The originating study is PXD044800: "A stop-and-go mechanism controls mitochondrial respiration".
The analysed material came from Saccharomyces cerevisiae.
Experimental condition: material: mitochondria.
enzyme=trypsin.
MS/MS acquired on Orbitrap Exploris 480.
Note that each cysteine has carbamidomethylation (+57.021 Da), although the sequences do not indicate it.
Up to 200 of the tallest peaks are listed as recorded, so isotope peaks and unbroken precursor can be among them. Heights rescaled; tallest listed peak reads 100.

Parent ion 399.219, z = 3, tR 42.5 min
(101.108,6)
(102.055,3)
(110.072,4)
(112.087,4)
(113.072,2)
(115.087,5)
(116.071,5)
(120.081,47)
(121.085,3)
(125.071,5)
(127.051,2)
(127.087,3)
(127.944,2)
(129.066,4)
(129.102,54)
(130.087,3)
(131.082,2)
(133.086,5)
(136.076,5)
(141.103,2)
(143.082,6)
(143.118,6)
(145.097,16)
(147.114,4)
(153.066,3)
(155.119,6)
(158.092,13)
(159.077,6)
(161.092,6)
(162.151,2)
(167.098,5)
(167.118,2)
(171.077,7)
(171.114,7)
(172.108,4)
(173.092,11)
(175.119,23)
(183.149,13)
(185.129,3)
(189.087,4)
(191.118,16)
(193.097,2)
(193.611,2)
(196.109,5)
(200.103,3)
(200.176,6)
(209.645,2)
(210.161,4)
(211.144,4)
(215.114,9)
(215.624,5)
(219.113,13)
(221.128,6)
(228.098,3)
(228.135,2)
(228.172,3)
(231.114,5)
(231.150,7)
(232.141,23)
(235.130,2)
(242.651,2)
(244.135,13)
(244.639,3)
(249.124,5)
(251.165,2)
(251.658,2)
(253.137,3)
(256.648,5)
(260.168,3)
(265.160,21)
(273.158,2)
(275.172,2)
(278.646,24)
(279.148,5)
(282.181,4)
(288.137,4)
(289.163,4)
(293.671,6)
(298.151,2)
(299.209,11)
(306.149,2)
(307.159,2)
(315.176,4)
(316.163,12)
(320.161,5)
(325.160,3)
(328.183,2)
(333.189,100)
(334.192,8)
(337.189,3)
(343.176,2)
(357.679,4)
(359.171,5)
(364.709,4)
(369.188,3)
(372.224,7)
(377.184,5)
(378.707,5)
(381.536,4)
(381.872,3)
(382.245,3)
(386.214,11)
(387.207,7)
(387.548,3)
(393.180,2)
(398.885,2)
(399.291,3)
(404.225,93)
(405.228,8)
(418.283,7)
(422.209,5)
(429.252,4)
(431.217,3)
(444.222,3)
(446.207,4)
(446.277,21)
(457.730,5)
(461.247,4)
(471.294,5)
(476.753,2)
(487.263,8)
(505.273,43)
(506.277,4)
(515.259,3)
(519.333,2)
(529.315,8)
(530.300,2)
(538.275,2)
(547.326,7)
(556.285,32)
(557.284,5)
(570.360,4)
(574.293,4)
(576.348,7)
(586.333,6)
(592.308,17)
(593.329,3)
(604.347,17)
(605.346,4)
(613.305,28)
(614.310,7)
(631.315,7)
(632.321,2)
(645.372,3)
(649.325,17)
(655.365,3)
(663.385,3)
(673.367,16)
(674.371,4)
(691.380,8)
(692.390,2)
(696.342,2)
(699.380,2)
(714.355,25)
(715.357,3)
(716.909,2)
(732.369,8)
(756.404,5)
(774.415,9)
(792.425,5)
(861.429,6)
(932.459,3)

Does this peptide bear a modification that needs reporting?
Modifications to report: none.

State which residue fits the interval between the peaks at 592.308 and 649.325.
The spacing comes out at 57.017. That corresponds to glycine (G), residue mass 57.021.

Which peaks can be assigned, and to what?
y1 +R (175.12) | y2 +G (232.14) | y3 +T (333.19) | y3^2 (167.10) | y4 +A (404.23) | y5 +T (505.27) | y6 +S (592.31) | y7 +G (649.33) | b2 +KV (228.17) | b3 +A (299.21) | b4 +F (446.28) | b5 +T (547.33) | b6 +G (604.35) | b7 +S (691.38) | b8 +T (792.43) | y1-NH3 (158.09) | y2-NH3 (215.11) | y3-H2O (315.18) | y3-NH3 (316.16) | y4-H2O (386.21) | y4-H2O^2 (193.61) | y5-H2O (487.26) | y5-H2O^2 (244.14) | y6-H2O (574.29) | y7-H2O (631.32) | y8-H2O (732.37) | b2-H2O (210.16) | b2-NH3 (211.14) | b3-NH3 (282.18) | b3-H2O^2 (141.10) | b4-NH3 (429.25) | b5-H2O (529.32) | b5-NH3 (530.30) | b5-H2O^2 (265.16) | b6-H2O (586.33) | b6-H2O^2 (293.67) | b7-H2O (673.37) | b7-H2O^2 (337.19) | b8-H2O (774.42) | a1 (101.11) | a2 (200.18) | a4 (418.28) | a5 (519.33) | a6 (576.35) | a7 (663.39) | TG-CO internal (131.08) | VA-CO internal (143.12) | TA-CO internal (145.10) | TG internal (159.08) | ST-CO internal (161.09) | ST-H2O internal (171.08) | VA internal (171.11) | TA internal (173.09) | ST internal (189.09) | AF-CO internal (191.12) | AF internal (219.11) | FT-CO internal (221.13) | FT-H2O internal (231.11) | FT internal (249.12) | AFT internal (320.16) | AFTG internal (377.18) | FTGS internal (393.18) | R-NH3 immonium (112.09) | F immonium (120.08) | F immonium M+1 (121.09) | y5-H2O^2 M+1 (244.64) | y3 M+1 (334.19) | y4 M+1 (405.23) | y5 M+1 (506.28) | b6 M+1 (605.35) | y7-H2O M+1 (632.32) | b7-H2O M+1 (674.37) | b7 M+1 (692.39)

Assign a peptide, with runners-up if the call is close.
  KVAFTGSTATGR	99%

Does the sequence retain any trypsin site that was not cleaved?
1, C-terminal to K1.

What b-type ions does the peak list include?
b2, b3, b4, b5, b6, b7 and b8.

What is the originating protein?
Potassium-activated aldehyde dehydrogenase, mitochondrial (ALD4, P46367), residues 263 to 274.